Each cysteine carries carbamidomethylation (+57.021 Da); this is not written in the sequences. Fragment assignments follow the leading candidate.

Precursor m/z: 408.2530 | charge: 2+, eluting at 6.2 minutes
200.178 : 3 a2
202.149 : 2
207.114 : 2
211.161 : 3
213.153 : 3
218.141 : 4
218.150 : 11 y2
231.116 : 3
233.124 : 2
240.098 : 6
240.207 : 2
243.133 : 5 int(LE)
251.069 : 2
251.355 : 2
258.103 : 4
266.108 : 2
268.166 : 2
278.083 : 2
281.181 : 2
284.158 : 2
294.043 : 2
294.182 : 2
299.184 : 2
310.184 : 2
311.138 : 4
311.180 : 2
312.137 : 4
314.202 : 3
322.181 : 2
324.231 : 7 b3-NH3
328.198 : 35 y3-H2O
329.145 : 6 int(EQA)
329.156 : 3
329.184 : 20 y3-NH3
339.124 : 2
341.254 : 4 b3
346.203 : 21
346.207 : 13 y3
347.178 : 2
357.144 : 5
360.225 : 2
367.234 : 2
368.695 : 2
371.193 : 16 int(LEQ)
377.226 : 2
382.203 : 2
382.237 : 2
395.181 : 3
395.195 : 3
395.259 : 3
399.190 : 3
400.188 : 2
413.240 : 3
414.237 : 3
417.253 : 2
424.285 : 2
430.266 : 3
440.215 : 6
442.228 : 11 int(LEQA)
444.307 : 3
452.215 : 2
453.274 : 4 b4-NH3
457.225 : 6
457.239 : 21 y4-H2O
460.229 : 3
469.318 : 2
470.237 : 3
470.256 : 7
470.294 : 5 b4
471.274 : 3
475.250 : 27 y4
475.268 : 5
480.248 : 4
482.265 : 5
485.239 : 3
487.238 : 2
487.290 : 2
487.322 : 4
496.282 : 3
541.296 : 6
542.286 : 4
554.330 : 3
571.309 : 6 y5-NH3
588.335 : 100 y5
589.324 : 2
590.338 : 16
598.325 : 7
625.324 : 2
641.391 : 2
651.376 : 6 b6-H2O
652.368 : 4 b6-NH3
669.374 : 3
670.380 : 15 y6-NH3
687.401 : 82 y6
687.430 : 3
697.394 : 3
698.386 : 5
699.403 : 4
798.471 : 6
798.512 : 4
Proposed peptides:
* KVLEQAK 98%
Monoisotopic mass: 814.4913 Da; Precursor mass error: +0.2 ppm; Explained intensity: 60%; Bond coverage: 5 of 6; Source protein: Large ribosomal subunit protein bL20 (rplT, B8H308); Organism: Caulobacter vibrioides; Observed mass: 814.491 Da

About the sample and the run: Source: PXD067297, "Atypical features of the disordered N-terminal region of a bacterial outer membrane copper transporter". The sample originates from Caulobacter vibrioides NA1000. Sample details: strain: NA1000; medium: PYE. Proteins were proteolysed with trypsin. Acquisition was done on timsTOF Pro.